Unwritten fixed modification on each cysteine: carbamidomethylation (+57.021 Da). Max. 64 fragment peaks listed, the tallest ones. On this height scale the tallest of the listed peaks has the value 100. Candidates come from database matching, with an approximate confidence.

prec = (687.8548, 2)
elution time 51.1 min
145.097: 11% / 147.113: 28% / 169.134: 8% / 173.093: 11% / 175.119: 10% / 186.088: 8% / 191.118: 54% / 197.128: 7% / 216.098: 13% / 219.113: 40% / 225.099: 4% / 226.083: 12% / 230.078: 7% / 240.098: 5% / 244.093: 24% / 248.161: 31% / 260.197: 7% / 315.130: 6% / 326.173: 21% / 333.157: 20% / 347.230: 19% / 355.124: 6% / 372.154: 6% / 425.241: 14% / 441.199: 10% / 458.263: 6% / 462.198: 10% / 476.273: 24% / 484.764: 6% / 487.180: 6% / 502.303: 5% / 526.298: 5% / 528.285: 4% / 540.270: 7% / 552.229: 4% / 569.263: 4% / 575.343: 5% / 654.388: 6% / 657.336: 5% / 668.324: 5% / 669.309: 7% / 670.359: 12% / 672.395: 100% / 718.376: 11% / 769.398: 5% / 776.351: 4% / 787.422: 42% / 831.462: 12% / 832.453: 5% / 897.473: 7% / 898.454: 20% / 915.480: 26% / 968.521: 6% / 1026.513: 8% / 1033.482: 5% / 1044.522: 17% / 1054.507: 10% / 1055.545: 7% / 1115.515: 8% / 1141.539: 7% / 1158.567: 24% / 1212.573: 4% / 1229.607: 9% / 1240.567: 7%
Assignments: 147.113 = y1 | 260.197 = y2 | 502.303 = y4 | 718.376 = y6 | 831.462 = y7 | 968.521 = y8 | 484.764 = y8++ | 1055.545 = y9 | 528.285 = y9++ | 173.093 = b2 | 657.336 = b6 | 1115.515 = b10 | 145.097 = a2
Match: TAFSHLTDNQIK
P(correct): 0.90
Molecular formula: C60H95N17O20 | Theoretical neutral mass: 1373.6939 Da | Mass error: +0.8 ppm | Explained intensity: 15% | Bond coverage: 8 of 11 | Source protein: Exportin-1 (A0A8R1WJ60) | Precursor neutral mass: 1373.695 Da
Likely co-fragmented peptide: FANEQDPVEVTK [z=2] - 219.113 = b2 | 248.161 = y2 | 333.157 = b3 | 347.230 = y3 | 462.198 = b4 | 476.273 = y4 | 575.343 = y5 | 672.395 = y6 | 787.422 = y7 | 915.480 = y8 | 1044.522 = y9 | 1158.567 = y10 | 1229.607 = y11

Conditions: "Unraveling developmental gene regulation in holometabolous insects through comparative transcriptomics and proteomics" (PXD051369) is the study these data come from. The sample originates from Bombyx mori. Sample conditions: material: whole animal; time: pupa, day 3 post-pupation; stage: pupa. Peptides were generated by digestion with trypsin. Mass spectrometer: Orbitrap Exploris 480. Fragmentation method: HCD.